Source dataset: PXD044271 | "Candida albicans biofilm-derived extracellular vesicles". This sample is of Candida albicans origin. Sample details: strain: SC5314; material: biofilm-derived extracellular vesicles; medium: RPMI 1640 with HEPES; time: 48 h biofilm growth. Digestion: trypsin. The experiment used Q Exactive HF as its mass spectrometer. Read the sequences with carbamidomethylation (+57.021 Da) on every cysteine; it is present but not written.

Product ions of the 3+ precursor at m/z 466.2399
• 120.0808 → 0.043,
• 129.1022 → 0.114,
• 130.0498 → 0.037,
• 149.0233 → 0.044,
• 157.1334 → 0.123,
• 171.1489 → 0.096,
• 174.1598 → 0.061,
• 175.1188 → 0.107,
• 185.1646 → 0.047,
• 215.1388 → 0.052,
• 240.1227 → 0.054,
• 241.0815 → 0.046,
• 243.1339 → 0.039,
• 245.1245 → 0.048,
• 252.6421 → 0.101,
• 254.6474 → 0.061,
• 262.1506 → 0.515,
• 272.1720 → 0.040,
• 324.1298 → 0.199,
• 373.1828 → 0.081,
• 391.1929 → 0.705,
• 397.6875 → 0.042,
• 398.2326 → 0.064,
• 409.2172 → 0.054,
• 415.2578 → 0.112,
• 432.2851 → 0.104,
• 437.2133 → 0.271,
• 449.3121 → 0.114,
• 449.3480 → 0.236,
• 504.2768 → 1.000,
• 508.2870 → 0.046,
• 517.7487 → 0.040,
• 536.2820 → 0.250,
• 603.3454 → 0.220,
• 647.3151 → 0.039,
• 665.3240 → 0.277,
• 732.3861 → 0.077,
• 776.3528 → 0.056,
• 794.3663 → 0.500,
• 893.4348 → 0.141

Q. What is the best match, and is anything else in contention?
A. ADHLVEEVLESR (confident, 99%)

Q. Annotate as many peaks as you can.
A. 175.12 (y_1), 262.15 (y_2), 391.19 (y_3), 504.28 (y_4), 252.64 (y_4^2), 603.35 (y_5), 732.39 (y_6), 324.13 (b_3), 437.21 (b_4), 536.28 (b_5), 665.32 (b_6), 794.37 (b_7), 397.69 (b_7^2), 893.43 (b_8), 245.12 (y_2-NH3), 373.18 (y_3-H2O), 647.32 (b_6-H2O), 776.35 (b_7-H2O), 409.22 (a_4), 508.29 (a_5), 215.14 (int LE-CO), 243.13 (int LE)

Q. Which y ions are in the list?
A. y1, y2, y3, y4, y5 and y6.